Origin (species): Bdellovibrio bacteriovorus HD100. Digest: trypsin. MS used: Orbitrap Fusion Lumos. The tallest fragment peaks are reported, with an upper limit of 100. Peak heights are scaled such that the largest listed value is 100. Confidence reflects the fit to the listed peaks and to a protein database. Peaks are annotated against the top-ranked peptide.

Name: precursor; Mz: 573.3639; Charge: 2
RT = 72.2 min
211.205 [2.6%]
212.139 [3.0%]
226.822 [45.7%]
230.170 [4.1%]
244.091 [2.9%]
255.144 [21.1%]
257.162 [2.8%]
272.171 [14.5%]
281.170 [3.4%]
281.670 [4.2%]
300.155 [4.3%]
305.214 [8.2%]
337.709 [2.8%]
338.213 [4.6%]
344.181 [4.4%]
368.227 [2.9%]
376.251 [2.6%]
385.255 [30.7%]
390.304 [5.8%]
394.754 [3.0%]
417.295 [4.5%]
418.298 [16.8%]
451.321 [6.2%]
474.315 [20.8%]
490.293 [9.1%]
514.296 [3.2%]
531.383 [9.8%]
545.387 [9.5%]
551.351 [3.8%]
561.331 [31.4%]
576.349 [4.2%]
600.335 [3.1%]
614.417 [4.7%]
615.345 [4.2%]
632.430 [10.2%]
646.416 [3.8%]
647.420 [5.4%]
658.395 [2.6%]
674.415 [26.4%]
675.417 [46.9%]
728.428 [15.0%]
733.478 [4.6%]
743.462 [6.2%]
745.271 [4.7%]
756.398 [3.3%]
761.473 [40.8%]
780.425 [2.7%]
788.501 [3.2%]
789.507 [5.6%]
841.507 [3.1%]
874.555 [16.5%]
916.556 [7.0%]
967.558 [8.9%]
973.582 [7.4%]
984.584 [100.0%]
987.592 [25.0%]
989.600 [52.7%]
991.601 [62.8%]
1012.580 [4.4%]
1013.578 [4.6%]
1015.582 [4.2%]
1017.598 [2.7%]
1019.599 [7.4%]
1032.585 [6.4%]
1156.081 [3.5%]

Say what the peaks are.
y2 +PR = 272.171, y3 +L = 385.255, y4 +E = 514.296, y5 +T = 615.345, y6 +L = 728.428, b1 +(tmtpro)-L = 418.298, b2 +L = 531.383, b3 +T = 632.430, b4 +E = 761.473, b5 +L = 874.555, y2-17 = 255.144, y3-17 = 368.227, b3-18 = 614.417, b4-18 = 743.462, a1 = 390.304, a4 = 733.478, int LTE = 344.181, tag ion = 305.214

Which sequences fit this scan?
* (tmtpro)-LLTELPR (prob. 0.99)

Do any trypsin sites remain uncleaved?
None.

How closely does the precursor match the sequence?
The error is -0.7 ppm relative to the theoretical m/z of 573.3643.

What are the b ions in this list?
b1, b2, b3, b4 and b5.